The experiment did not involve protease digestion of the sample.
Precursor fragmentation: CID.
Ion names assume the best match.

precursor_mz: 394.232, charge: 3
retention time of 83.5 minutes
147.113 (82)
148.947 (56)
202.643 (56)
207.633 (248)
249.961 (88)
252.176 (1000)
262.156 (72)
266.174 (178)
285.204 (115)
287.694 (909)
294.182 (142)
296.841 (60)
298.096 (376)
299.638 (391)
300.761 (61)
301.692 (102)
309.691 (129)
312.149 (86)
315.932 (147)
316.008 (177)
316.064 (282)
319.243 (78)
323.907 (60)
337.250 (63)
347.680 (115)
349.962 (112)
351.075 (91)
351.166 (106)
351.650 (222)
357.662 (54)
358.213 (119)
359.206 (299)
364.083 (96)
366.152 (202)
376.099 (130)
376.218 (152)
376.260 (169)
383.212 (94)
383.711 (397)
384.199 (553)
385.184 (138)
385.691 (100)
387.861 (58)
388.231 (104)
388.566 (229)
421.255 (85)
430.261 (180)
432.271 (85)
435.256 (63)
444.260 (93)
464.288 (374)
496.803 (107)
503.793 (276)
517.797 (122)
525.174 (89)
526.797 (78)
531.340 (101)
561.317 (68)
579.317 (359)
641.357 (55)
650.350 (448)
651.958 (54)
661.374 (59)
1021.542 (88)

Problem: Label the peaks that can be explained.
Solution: 147.113 -> y1, 294.182 -> y2, 464.288 -> y4, 579.317 -> y5, 650.350 -> y6, 285.204 -> b2, 432.271 -> b3, 531.340 -> b4, 266.174 -> b4++, 301.692 -> b5++, 359.206 -> b6++, 444.260 -> b8++, 517.797 -> b9++, 503.793 -> y9-H2O++, 207.633 -> b3-H2O++, 435.256 -> b8-H2O++, 388.231 -> precursor-H2O+++

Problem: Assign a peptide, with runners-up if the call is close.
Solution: RKFVADGIFK [confident]

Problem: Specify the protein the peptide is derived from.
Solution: Small ribosomal subunit protein uS3 (RPS3, P23396), residues 9 to 18.

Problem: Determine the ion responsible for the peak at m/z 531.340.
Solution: m/z 531.340 is b4: the first 4 residues (RKFV), charge 1+.

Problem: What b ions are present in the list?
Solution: b2, b3, b4, b5, b6, b8 and b9.

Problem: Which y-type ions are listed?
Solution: y1, y2, y4, y5 and y6.